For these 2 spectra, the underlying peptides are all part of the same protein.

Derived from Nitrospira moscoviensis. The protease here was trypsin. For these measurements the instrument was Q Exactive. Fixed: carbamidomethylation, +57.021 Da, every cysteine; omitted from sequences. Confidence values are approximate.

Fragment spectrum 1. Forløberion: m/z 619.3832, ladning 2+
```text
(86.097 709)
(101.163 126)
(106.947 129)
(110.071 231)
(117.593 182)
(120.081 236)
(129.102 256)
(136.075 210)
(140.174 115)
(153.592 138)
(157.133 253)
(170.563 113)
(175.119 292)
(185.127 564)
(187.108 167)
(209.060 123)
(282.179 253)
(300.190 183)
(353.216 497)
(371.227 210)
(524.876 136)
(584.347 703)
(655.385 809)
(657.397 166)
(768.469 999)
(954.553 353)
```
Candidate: LAVSVIAGAPIAR - high, 99%
Ion assignments: 768.469 [y8] | 655.385 [y7] | 86.097 [immonium L/I] | 584.347 [y6] | 185.127 [b2] | 353.216 [b4-H2O] | 175.119 [y1] | 157.133 [a2] | 282.179 [internal API] | 371.227 [b4] | 300.190 [internal SVI] | 187.108 [internal VS]

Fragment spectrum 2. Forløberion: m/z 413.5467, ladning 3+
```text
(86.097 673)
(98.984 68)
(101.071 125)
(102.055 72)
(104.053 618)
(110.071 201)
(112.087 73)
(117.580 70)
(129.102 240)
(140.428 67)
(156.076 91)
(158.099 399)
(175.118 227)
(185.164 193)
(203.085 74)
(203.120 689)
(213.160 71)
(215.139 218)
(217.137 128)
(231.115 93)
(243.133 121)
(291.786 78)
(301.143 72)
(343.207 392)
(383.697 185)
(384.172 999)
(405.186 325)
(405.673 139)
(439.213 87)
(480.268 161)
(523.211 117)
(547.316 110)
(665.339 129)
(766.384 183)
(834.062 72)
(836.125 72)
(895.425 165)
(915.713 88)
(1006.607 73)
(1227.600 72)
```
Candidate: MVLETGQHPAR - high, 99%
Ion assignments: 203.120 [a2] | 86.097 [immonium L/I] | 104.053 [immonium M] | 343.207 [y3] | 175.118 [y1] | 215.139 [internal LE-CO] | 110.071 [immonium H] | 185.164 [internal VL-CO] | 383.697 [y7 2+] | 766.384 [y7] | 895.425 [y8] | 480.268 [y4] | 665.339 [y6] | 101.071 [immonium Q] | 243.133 [internal LE] | 231.115 [b2] | 439.213 [y8-H2O 2+] | 112.087 [immonium R-NH3] | 102.055 [immonium E] | 213.160 [internal VL]

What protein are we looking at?
Pyrroline-5-carboxylate reductase (proC, A0A0K2G8X8).

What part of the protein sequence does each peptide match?
LAVSVIAGAPIAR (96-108), MVLETGQHPAR (218-228).

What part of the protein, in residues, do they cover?
9% (24 of 272 residues).